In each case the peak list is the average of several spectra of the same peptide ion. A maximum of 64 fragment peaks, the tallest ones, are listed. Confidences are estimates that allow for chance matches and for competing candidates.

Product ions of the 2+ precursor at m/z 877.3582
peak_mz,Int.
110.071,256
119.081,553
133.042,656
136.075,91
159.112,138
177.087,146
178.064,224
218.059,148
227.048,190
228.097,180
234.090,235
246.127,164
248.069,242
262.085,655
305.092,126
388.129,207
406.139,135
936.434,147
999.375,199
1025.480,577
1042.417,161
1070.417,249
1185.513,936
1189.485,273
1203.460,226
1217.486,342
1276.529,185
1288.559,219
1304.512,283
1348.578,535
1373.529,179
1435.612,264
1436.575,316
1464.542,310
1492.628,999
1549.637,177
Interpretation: TC[Carbamidomethyl]GSYC[Carbamidomethyl]GGRAFSC[Carbamidomethyl]ISA
Probability correct: 0.99
Alternatives: -
PTMs: carbamidomethylation on C2, carbamidomethylation on C6 and carbamidomethylation on C13
Formula: C70H108N22O25S3
Theoretical neutral mass: 1752.7018 Da
Bonds covered: 11 of 15
Protein match: Keratin, type II cuticular Hb6 (KRT86, O43790)
Species: Homo sapiens
Residues the ladder does not order: T1-C2, G7-R9, S15-A16
Labelled peaks:
ion	m/z
y_2	177.087
y_10	1025.480
y_11	1185.513
y_12	1348.578
y_13	1435.612
y_14	1492.628
b_2	262.085
b_4	406.139
b_9	999.375
b_10	1070.417
b_11	1217.486
b_12	1304.512
b_13	1464.542
b_4-H2O	388.129
a_2	234.090
a_10	1042.417
a_11	1189.485
a_12	1276.529
int(C[Carbamidomethyl]G)	218.059
int(SC[Carbamidomethyl])	248.069
int(C[Carbamidomethyl]GS)	305.092
imm. C(cam)	133.042
imm. Y	136.075

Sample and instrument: This sample is of Homo sapiens origin. The spectra were recorded with HCD fragmentation.